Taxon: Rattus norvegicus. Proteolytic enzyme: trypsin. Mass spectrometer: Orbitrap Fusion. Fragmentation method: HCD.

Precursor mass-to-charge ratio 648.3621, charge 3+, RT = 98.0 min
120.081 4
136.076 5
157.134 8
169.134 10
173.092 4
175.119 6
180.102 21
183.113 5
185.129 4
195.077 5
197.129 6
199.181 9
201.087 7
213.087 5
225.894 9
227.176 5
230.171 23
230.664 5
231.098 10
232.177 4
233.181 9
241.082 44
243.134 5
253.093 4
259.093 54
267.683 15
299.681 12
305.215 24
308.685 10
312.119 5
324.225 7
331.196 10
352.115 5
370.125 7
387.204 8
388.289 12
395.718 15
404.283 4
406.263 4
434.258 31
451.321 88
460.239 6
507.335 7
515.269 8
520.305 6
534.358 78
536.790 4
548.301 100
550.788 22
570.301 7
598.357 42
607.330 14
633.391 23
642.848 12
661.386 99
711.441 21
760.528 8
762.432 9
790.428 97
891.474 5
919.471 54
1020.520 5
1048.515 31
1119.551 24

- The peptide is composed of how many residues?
  Its length is 11 residues.

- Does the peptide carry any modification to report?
  Yes. To be listed: a TMTpro tag on the N-terminus, oxidation on M10 and a TMTpro tag on K11.

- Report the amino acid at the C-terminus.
  Residue: lysine (K).

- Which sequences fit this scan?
  [TMTpro]-ENLEEEAIIM[Oxidation]K[TMTpro]
Assignment confidence: almost certain, 99%

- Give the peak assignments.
    157.134 internal-AI-CO
  173.092 internal-EA-CO
  185.129 internal-AI
  199.181 internal-II-CO
  201.087 internal-EA
  227.176 internal-II
  231.098 internal-EE-CO
  241.082 internal-EE-H2O
  243.134 internal-LE
  259.093 internal-EE
  267.683 y2-CH4SO²⁺
  299.681 y2²⁺
  305.215 intact tag
  406.263 a1
  434.258 b1
  451.321 y1
  520.305 a2
  534.358 y2-CH4SO
  548.301 b2
  598.357 y2
  633.391 a3
  661.386 b3
  711.441 y3
  760.528 y4-CH4SO
  762.432 a4
  790.428 b4
  891.474 a5
  919.471 b5
  1020.520 a6
  1048.515 b6
  1119.551 b7

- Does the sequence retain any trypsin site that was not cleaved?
  No.

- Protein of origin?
  NADH dehydrogenase [ubiquinone] 1 alpha subcomplex subunit 13 (Yjefn3, A0ABK0LD16), residues 89 to 99; the same sequence is also encoded elsewhere (other genes: 2).

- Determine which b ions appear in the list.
  b1, b2, b3, b4, b5, b6 and b7.

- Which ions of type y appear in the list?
  y1, y2 and y3.